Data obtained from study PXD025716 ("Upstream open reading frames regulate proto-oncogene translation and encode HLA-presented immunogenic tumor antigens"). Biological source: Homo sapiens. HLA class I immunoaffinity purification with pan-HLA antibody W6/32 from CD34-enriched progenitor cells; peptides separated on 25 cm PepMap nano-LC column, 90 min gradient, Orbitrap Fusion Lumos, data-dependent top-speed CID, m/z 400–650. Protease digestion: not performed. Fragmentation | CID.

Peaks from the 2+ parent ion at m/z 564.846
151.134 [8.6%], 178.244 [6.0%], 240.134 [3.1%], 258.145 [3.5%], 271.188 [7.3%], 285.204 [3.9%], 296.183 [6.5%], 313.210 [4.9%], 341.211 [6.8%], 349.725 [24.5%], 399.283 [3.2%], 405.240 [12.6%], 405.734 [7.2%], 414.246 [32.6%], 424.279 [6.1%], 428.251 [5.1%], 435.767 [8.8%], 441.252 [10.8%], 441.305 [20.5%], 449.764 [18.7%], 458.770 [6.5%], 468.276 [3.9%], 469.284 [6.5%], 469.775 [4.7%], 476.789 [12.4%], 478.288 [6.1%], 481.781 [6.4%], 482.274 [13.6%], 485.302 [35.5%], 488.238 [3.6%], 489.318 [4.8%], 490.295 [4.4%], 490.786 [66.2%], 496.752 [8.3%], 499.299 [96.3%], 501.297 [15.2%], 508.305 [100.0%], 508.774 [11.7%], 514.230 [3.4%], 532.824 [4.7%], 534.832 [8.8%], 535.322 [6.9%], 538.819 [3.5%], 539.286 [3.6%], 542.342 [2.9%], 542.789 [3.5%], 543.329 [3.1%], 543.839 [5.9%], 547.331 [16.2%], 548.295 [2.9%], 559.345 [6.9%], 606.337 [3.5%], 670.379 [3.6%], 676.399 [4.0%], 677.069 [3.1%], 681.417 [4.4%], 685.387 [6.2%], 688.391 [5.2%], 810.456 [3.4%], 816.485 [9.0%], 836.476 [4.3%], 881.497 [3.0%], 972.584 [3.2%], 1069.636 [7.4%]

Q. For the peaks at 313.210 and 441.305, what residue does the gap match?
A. The residue mass of lysine (K) is 128.095, which matches the gap of 128.095.

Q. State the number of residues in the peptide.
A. 9 residues long.

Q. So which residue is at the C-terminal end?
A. That is leucine or isoleucine (L/I).

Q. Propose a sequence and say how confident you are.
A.
#1 RRKEKEAVL - 0.99

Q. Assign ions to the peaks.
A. 240.13 [int KE-H2O], 258.15 [int KE], 285.20 [int RK], 296.18 [b2-NH3], 313.21 [b2], 341.21 [b5-NH3²⁺], 349.73 [b5²⁺], 405.24 [b6-H2O²⁺], 405.73 [b6-NH3²⁺], 414.25 [b6²⁺], 424.28 [b3-NH3], 428.25 [int KEAV], 441.25 [b7-NH3²⁺], 441.31 [b3], 449.76 [b7²⁺], 490.30 [b8-H2O²⁺], 490.79 [b8-NH3²⁺], 499.30 [b8²⁺], 542.34 [int RKEK], 559.35 [y5], 670.38 [y6-H2O], 681.42 [b5-NH3], 688.39 [y6], 810.46 [b6-NH3], 816.49 [y7], 881.50 [b7-NH3], 972.58 [y8]

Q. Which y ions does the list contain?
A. y5, y6, y7 and y8.

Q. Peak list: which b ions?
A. b2, b3, b5, b6, b7 and b8.

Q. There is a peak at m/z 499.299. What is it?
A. The ion b8²⁺ gives the peak at m/z 499.299; it corresponds to the first 8 residues (RRKEKEAV), charge 2+.